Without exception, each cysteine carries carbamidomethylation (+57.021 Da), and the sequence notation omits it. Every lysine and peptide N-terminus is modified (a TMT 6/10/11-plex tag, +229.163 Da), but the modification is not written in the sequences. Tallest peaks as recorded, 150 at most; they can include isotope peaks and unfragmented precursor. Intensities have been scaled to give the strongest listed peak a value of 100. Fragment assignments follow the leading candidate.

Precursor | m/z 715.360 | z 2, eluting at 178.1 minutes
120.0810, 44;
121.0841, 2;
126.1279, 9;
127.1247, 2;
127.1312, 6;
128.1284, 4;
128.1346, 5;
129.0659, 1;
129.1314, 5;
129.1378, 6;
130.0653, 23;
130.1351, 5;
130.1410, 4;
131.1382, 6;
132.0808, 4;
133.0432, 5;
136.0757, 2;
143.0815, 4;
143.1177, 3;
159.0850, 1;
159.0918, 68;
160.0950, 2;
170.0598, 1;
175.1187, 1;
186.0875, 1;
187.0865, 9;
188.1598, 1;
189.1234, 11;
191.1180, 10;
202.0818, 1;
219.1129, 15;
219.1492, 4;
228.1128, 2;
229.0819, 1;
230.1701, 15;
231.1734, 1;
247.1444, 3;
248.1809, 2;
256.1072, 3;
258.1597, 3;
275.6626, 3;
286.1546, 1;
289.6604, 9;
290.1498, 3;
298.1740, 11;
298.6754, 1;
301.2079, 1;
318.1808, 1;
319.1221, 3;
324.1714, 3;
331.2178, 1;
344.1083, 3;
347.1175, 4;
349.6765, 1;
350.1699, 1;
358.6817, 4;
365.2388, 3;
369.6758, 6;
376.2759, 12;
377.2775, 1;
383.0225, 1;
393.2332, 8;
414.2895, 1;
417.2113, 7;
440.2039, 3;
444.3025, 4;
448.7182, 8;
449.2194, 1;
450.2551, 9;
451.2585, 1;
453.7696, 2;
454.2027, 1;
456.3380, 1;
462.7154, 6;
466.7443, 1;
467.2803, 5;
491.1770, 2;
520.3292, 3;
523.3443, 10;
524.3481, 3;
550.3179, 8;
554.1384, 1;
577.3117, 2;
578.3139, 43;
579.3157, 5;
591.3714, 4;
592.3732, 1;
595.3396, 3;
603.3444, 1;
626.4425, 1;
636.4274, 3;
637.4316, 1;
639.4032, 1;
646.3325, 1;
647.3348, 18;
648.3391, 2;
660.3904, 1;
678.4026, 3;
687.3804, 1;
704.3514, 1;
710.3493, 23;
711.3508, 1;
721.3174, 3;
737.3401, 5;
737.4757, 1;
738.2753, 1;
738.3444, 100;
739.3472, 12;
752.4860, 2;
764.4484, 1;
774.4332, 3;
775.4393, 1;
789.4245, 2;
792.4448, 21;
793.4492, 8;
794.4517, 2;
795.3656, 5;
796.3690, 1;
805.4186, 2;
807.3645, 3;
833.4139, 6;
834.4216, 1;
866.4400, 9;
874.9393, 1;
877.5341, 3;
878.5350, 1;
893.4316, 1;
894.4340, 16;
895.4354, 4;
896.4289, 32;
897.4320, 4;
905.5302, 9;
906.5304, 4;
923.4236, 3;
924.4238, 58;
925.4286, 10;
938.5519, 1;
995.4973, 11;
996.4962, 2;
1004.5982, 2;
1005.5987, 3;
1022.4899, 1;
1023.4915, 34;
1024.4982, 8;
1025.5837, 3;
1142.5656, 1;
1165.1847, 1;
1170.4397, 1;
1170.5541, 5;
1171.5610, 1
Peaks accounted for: 189.1234: y2 +AV; 393.2332: b1 +Y; 450.2551: b2 +G; 578.3139: b3 +Q; 738.3444: b4 +C; 924.4238: b5 +W; 1023.4915: b6 +V; 1170.5541: b7 +F; 721.3174: b4-NH3; 365.2388: a1; 550.3179: a3; 710.3493: a4; 896.4289: a5; 995.4973: a6; 1142.5656: a7; 143.0815: internal-AA; 186.0875: internal-GQ; 191.1180: internal-FA-CO; 219.1129: internal-FA; 219.1492: internal-VF-CO; 247.1444: internal-VF; 258.1597: internal-WV-CO; 286.1546: internal-WV; 290.1498: internal-FAA; 318.1808: internal-VFA; 319.1221: internal-CW-CO; 347.1175: internal-CW; 120.0810: imm(F); 133.0432: imm(C(cam)); 136.0757: imm(Y); 159.0918: imm(W); 230.1701: whole tag; 126.1279: tag reporter; 127.1247: tag reporter; 127.1312: tag reporter; 128.1284: tag reporter; 128.1346: tag reporter; 129.1314: tag reporter; 129.1378: tag reporter; 130.1351: tag reporter; 130.1410: tag reporter; 131.1382: tag reporter; 121.0841: imm(F)+i; 160.0950: imm(W)+i; 231.1734: whole tag+i; 451.2585: b2+i; 579.3157: b3+i; 711.3508: a4+i; 739.3472: b4+i; 897.4320: a5+i; 925.4286: b5+i; 996.4962: a6+i; 1024.4982: b6+i; 1171.5610: b7+i
Candidate sequences:
- YGQCWVFAAV (prob. 99%)
PTMs: only the fixed ones | Chemical formula: C65[13C]4H97N14[15N]O16S | Calculated mass: 1428.7063 Da | Share of listed intensity explained: 66% | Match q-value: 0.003 | Precursor neutral mass: 1428.705 Da | Peptide ends: one end was not made by the enzyme | Residues whose order the peaks leave open: A9-V10

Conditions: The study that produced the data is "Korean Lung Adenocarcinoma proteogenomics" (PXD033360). This one is from Homo sapiens. Conditions of this sample: material: lung tissue; clinical group: never-smoker lung adenocarcinoma without EGFR or ALK alteration; extract: tryptic peptides, high-pH reversed-phase fraction, global proteome; fraction: 12. The digest was prepared with trypsin. Acquisition details: instrument Q Exactive, fragmentation HCD.